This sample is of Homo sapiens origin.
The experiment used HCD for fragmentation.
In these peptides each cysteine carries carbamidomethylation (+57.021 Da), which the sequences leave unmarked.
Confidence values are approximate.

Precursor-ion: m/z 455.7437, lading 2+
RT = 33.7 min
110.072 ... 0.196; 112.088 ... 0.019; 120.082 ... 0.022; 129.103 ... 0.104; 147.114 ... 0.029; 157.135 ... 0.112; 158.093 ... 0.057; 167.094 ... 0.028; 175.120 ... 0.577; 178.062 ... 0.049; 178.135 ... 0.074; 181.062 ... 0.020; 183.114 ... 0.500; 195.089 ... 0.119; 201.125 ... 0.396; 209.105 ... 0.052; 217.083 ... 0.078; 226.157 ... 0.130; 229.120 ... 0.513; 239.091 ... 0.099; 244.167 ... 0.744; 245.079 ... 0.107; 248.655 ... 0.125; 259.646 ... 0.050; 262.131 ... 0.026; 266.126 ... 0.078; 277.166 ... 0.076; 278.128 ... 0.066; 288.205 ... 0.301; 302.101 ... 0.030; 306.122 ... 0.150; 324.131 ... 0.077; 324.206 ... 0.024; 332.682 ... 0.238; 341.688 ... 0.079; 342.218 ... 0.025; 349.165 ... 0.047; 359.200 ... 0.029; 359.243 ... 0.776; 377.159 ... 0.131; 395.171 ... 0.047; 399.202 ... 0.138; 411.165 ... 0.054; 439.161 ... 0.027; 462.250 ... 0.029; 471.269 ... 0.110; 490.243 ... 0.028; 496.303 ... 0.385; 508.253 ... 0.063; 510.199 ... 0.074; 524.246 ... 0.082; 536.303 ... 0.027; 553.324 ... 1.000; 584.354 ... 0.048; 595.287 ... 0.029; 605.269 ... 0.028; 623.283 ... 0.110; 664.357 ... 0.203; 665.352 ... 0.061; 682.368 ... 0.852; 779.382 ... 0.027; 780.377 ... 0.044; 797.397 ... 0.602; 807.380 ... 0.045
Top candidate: LDEGHAIR
Match probability: 0.99
Other candidates: nothing close
Modified residues: none
Molecular formula: C38H63N13O13
Monoisotopic mass: 909.4668 Da
Precursor error: +6.6 ppm
Bonds covered: 7 of 7
Protein's organism: Homo sapiens
Measured neutral mass: 909.473 Da
Peak labels: y5 at 553.324; y6 at 682.368; y3 at 359.243; y7 at 797.397; y1 at 175.120; b2 at 229.120; a2 at 201.125; y4 at 496.303; y2 at 288.205; y6-18^2 at 332.682; y6-18 at 664.357; imm H at 110.072; internal-EGH-18 at 306.122; y7^2 at 399.202; y4^2 at 248.655; internal-GH at 195.089; b6 at 623.283; internal-DE at 245.079; y6^2 at 341.688; internal-GHA at 266.126; internal-DE-28 at 217.083; internal-EGH at 324.131; y5^2 at 277.166; y1-17 at 158.093; internal-HA at 209.105; internal-EGHA at 395.171; y7-17 at 780.377; internal-DEG at 302.101; a6 at 595.287; b6-18 at 605.269; internal-GH-28 at 167.094; y5-17 at 536.303; internal-DEGH at 439.161; y7-18 at 779.382; y3-17 at 342.218; imm R-17 at 112.088